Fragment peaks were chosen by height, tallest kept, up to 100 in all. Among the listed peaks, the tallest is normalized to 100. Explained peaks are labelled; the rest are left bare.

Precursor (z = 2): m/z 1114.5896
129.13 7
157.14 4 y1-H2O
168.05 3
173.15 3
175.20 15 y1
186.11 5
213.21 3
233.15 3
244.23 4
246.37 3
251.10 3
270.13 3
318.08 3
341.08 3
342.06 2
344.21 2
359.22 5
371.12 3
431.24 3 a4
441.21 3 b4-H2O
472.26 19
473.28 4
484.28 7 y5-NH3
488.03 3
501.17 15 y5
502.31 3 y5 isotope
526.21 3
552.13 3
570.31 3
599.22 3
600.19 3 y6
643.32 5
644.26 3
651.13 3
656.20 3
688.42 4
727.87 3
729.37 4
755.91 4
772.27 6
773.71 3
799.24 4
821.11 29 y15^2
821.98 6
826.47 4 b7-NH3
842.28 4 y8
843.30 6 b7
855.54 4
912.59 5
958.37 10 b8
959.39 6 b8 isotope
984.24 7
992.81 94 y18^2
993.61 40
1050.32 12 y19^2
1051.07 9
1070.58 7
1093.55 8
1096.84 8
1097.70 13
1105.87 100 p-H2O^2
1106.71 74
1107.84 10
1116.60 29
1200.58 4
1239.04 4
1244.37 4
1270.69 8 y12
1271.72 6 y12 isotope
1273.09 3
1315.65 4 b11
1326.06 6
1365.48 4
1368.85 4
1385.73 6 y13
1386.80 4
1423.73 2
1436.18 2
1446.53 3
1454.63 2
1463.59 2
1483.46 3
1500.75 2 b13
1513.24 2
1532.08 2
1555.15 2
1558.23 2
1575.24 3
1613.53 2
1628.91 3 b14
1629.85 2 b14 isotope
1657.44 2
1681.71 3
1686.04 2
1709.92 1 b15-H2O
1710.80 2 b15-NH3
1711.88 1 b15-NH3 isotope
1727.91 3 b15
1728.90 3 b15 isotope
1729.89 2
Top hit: EDLTEVRDMLLANKVPASAR [99%]
Chemical formula: C94H162N28O32S; Error: +0.7 ppm; Intensity explained: 46%; Order not shown by the fragments: L3-E5, V6-R7, M9-L11, P16-A19

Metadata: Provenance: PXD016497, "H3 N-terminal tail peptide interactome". In terms of species, the sample is from Xenopus laevis. The study asks why the histone variant H3.3, and in particular its serine 31, is required for Xenopus gastrulation. Biotinylated H3.3 N-terminal tail peptides (wild type, S31A, phospho-mimic S31D) were used as baits in pull-downs from interphase or mitotic Xenopus egg extracts to identify proteins attracted or repelled by the S31 change. Recorded for this sample: material: egg extract; extract: biotinylated H3.3 N-terminal tail peptide pull-down, streptavidin beads. For digestion, trypsin was used. MS/MS on Orbitrap Fusion, fragmentation by HCD. Expect fragment mass errors of up to 0.5 m/z.